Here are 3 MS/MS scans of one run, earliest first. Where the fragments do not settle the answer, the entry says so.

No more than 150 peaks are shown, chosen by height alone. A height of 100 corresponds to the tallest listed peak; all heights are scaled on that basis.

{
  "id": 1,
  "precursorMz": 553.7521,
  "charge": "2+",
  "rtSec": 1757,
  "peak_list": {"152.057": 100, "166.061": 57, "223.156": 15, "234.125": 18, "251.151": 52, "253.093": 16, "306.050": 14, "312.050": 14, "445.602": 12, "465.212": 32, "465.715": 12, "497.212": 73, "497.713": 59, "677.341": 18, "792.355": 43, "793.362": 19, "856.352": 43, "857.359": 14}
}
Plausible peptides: {"IHDSAMASM[+15.9949]K": 0.30, "IHDSAM[+15.9949]ASMK": 0.30}
Observed mass: 1105.490 Da
Fragment annotation, assuming the first: 497.212 (y9^2+), 497.713 (y9^2+ M+1), 251.151 (b2), 792.355 (y8-CH4SO), 856.352 (y8), 465.212 (y9-CH4SO^2+), 793.362 (y8-CH4SO M+1), 223.156 (a2), 857.359 (y8 M+1), 465.715 (y9-CH4SO^2+ M+1)

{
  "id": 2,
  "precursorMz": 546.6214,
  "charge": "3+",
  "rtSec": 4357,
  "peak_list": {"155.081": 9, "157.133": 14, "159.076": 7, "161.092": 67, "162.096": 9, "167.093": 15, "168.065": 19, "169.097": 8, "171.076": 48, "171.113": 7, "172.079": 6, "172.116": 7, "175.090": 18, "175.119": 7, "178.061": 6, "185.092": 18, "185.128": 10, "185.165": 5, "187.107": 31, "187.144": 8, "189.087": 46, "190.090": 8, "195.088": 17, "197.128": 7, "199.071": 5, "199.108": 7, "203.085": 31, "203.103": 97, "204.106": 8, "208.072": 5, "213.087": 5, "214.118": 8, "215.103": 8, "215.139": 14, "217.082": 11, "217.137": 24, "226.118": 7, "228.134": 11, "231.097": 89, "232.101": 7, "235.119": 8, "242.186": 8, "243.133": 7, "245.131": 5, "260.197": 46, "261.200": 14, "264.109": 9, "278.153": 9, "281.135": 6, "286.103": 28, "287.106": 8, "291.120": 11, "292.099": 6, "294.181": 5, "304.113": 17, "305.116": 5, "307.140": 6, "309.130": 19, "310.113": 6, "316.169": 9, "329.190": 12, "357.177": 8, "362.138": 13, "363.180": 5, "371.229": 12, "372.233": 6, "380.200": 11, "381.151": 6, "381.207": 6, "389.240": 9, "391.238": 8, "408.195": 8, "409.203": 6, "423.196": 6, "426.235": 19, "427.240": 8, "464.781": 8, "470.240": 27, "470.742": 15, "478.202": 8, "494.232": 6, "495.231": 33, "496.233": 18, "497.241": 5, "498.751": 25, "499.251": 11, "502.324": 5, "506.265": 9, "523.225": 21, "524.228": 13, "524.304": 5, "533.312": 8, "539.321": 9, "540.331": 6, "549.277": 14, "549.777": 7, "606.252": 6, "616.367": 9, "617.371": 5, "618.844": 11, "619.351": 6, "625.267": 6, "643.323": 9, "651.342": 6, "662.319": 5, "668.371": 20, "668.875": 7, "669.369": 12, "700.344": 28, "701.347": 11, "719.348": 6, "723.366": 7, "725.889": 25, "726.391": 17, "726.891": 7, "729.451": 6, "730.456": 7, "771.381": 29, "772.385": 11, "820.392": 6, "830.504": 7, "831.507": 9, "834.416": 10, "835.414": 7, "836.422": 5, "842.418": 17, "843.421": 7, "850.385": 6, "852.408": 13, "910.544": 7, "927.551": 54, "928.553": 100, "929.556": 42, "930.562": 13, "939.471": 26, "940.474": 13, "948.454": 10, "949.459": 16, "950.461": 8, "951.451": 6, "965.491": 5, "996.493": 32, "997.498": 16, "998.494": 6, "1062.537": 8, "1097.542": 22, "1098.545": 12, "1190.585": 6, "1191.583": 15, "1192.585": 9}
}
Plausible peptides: {"STDVNGHPTLNIELK": 0.99}
Modifications: none
Matched intensity: 23%
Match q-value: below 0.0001
From protein: Small ribosomal subunit protein uS8 (rpsH, Q5LW44)
Location: 50-64
Species: Ruegeria pomeroyi
Observed mass: 1636.842 Da
Fragment annotation: 161.092 (a2), 927.551 (y8), 171.076 (b2-H2O), 189.087 (b2), 260.197 (y2), 286.103 (b3-H2O), 309.130 (internal NGH), 426.235 (internal PTLN), 304.113 (b3), 261.200 (y2 M+1), 371.229 (y3-H2O), 389.240 (y3), 539.321 (internal PTLNI), 162.096 (a2 M+1), 616.367 (y5), 287.106 (b3-H2O M+1), 427.240 (internal PTLN M+1), 242.186 (y2-H2O), 357.177 (internal NIE), 190.090 (b2 M+1), 830.504 (y7), 372.233 (y3-H2O M+1), 729.451 (y6), 172.079 (b2-H2O M+1), 502.324 (y4), 305.116 (b3 M+1), 617.371 (y5 M+1)

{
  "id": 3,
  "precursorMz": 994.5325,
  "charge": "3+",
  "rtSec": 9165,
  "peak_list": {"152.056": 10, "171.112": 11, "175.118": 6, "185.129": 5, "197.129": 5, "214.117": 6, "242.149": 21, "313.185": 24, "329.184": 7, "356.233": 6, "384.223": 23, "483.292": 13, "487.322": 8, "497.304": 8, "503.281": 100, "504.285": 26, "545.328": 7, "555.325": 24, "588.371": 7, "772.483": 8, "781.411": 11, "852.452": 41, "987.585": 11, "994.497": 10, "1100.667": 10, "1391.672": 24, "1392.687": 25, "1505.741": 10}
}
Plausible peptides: {"VRADLPEAPLMGNVDATMLSQALTNLIK": 0.90}
Modifications: none
Matched intensity: 27%
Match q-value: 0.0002
From protein: histidine kinase (ntrY, Q5LRN9)
Location: 606-633
Species: Ruegeria pomeroyi
Observed mass: 2980.576 Da
Fragment annotation: 852.452 (b8), 555.325 (b5), 781.411 (b7), 987.585 (y9), 1100.667 (y10), 772.483 (y7), 487.322 (y4), 329.184 (internal LSQ), 588.371 (y5)
Likely also present: AVAAAVLGDGNAVEFVPTTGK, charge 2, m/z 994.03; its peaks: 171.112 (b2), 242.149 (b3), 313.185 (b4), 384.223 (b5), 483.292 (b6), 503.281 (y5), 1391.672 (y14)

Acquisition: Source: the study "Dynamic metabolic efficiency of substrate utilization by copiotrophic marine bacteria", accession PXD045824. Species listed for the study: Alteromonas macleodii and Ruegeria pomeroyi DSS-3. Proteolysis: trypsin. MS/MS acquired on Orbitrap Fusion.